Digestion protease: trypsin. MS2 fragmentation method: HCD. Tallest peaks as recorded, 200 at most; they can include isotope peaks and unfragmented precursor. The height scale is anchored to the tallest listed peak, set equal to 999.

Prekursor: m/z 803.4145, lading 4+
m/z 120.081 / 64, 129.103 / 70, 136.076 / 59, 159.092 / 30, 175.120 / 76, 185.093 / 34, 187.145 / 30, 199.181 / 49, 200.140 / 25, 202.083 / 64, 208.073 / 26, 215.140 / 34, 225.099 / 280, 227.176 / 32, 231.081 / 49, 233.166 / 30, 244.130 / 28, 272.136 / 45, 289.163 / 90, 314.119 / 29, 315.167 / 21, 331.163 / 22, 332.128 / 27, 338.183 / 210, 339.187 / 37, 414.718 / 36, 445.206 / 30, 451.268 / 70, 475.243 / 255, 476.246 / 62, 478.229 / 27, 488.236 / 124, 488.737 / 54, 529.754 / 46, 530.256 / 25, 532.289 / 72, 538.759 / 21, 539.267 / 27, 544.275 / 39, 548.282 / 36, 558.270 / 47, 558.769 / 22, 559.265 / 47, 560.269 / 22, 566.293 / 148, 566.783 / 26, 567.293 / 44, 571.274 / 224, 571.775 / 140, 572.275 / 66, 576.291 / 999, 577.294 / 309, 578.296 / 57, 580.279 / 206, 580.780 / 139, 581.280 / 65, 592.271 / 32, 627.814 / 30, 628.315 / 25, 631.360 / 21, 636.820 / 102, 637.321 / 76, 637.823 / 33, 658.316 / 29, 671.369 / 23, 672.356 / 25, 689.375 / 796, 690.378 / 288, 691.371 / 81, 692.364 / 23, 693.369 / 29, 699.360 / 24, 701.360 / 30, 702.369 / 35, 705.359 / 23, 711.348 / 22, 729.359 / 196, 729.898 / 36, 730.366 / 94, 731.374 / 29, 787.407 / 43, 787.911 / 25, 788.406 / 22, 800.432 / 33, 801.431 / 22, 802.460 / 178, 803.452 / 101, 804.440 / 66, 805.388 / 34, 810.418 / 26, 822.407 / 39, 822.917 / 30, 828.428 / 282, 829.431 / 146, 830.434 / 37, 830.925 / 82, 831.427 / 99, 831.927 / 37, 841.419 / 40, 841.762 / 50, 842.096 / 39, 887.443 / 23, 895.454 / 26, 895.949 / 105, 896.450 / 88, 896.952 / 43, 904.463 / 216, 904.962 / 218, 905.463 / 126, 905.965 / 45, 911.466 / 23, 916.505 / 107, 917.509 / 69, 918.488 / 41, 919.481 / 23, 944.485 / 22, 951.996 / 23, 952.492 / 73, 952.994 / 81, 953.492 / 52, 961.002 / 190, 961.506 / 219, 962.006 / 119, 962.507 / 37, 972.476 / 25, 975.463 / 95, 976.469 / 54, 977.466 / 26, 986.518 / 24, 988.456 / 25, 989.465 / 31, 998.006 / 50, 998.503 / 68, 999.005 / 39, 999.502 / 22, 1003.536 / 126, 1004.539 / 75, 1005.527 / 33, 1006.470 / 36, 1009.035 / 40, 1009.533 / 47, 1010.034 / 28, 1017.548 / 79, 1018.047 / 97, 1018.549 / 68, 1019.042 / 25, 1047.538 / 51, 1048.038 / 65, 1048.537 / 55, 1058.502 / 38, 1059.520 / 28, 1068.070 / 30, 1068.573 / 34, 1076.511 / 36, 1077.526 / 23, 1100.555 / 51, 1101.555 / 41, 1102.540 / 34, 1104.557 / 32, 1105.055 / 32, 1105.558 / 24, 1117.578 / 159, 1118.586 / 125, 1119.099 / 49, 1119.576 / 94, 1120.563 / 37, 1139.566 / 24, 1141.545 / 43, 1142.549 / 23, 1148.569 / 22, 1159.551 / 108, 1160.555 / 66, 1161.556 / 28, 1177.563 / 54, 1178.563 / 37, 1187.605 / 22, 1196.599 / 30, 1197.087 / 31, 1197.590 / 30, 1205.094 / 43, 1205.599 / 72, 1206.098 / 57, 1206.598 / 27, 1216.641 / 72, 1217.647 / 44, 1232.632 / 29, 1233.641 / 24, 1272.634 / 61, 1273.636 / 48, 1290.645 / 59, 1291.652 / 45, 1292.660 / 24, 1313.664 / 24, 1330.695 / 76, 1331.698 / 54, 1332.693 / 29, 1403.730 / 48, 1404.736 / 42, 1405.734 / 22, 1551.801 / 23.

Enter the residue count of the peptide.
Length: 27 residues.

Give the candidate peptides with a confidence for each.
  SHLLDYVM[Oxidation]TTLLFSDKNVNSNLITWNR | secure

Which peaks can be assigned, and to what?
175.120  y1
289.163  y2
475.243  y3
576.291  y4
689.375  y5
916.505  y7
1003.536  y8
1117.578  y9
1216.641  y10
1330.695  y11
729.898  y12++
787.407  y13++
830.925  y14++
904.463  y15++
961.002  y16++
1017.548  y17++
1068.070  y18++
225.099  b2
338.183  b3
451.268  b4
566.293  b5
729.359  b6
828.428  b7
414.718  b7++
975.463  b8
488.236  b8++
1076.511  b9
538.759  b9++
1177.563  b10
1290.645  b11
1403.730  b12
702.369  b12++
998.006  b17++
1047.538  b18++
1104.557  b19++
1205.094  b21++
272.136  y2-NH3
559.265  y4-NH3
671.369  y5-H2O
672.356  y5-NH3
986.518  y8-NH3
1100.555  y9-NH3
1313.664  y11-NH3
822.407  y14-NH3++
895.454  y15-H2O++
895.949  y15-NH3++
951.996  y16-H2O++
952.492  y16-NH3++
1009.035  y17-NH3++
1232.632  y21-H2O++
548.282  b5-H2O
711.348  b6-H2O
810.418  b7-H2O
911.466  b8-CH4SO
1058.502  b9-H2O
529.754  b9-H2O++
1159.551  b10-H2O
580.279  b10-H2O++
1272.634  b11-H2O
636.820  b11-H2O++
693.369  b12-H2O++
1139.566  b20-NH3++
701.360  a6
800.432  a7
187.145  int. TL-CO
199.181  int. LL-CO
202.083  int. NS
215.140  int. TL
227.176  int. LL
244.130  int. DK
315.167  int. SNL
331.163  int. SDK
445.206  int. SDKN
478.229  int. FSDK
120.081  immonium F
136.076  immonium Y
159.092  immonium W
339.187  b3 13C
476.246  y3 13C
488.737  b8++ 13C
530.256  b9-H2O++ 13C
560.269  y4-NH3 13C
567.293  b5 13C
577.294  y4 13C
578.296  y4 13C2
580.780  b10-H2O++ 13C
581.280  b10-H2O++ 13C2
637.321  b11-H2O++ 13C
637.823  b11-H2O++ 13C2
690.378  y5 13C
730.366  b6 13C
731.374  b6 13C2
787.911  y13++ 13C
788.406  y13++ 13C2
801.431  a7 13C
829.431  b7 13C
830.434  b7 13C2
831.427  y14++ 13C
831.927  y14++ 13C2
896.450  y15-NH3++ 13C
896.952  y15-NH3++ 13C2
904.962  y15++ 13C
905.463  y15++ 13C2
905.965  y15++ 13C3
917.509  y7 13C
952.994  y16-NH3++ 13C
953.492  y16-NH3++ 13C2
961.506  y16++ 13C
962.006  y16++ 13C2
962.507  y16++ 13C3
976.469  b8 13C
977.466  b8 13C2
998.503  b17++ 13C
999.005  b17++ 13C2
999.502  b17++ 13C3
1004.539  y8 13C
1009.533  y17-NH3++ 13C
1010.034  y17-NH3++ 13C2
1018.047  y17++ 13C
1018.549  y17++ 13C2
1019.042  y17++ 13C3
1048.038  b18++ 13C
1048.537  b18++ 13C2
1068.573  y18++ 13C
1101.555  y9-NH3 13C
1105.055  b19++ 13C
1105.558  b19++ 13C2
1118.586  y9 13C
1160.555  b10-H2O 13C
1161.556  b10-H2O 13C2
1178.563  b10 13C
1205.599  b21++ 13C
1206.098  b21++ 13C2
1206.598  b21++ 13C3
1217.647  y10 13C
1273.636  b11-H2O 13C
1291.652  b11 13C
1292.660  b11 13C2
1331.698  y11 13C
1332.693  y11 13C2
1404.736  b12 13C
1405.734  b12 13C2

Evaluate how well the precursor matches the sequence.
Against the calculated m/z of 803.4118, the error is +3.4 ppm.